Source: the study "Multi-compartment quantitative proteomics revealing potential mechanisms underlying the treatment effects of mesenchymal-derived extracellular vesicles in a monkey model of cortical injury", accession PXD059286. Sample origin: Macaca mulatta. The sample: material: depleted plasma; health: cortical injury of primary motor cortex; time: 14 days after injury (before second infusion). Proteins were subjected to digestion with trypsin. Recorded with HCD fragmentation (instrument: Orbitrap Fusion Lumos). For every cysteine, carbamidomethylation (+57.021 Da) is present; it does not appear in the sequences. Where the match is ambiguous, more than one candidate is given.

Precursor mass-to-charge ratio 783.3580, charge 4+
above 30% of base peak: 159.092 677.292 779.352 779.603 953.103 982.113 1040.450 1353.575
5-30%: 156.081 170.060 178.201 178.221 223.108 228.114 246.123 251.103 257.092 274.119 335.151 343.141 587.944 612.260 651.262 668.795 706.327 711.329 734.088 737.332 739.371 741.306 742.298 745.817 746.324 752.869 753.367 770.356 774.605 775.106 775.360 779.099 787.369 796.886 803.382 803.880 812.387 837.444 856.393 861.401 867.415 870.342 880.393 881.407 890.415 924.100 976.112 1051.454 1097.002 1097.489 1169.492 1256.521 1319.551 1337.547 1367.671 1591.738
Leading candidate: WSSTSPHRPTFSPATHPSEGLEENYCR - almost certain, 99%
PTMs: only the fixed ones
Chemical formula: C135H196N40O45S
Calculated mass: 3129.3999 Da
Bonds covered: 15 of 26
Taxon: Macaca mulatta
Observed mass: 3129.403 Da
Residues whose order the peaks leave open: P6-S12, P13-T15, G20-L21, N24-Y25, C26-R27
Ions assigned: 159.092 -> imm. W; 246.123 -> a2; 274.119 -> b2; 335.151 -> y2; 343.141 -> b3-H2O; 612.260 -> y4; 677.292 -> y11^2+; 741.306 -> y5; 745.817 -> y12^2+; 746.324 -> y12^2+ M+1; 779.099 -> precursor-NH3^4+; 779.352 -> precursor-NH3^4+ M+1; 779.603 -> precursor-NH3^4+ M+2; 812.387 -> b15-NH3^2+; 861.401 -> y22^3+; 870.342 -> y6; 880.393 -> y15^2+; 890.415 -> y23^3+; 924.100 -> y24^3+; 953.103 -> y25^3+; 982.113 -> y26^3+; 1040.450 -> y8; 1169.492 -> y9; 1256.521 -> y10; 1353.575 -> y11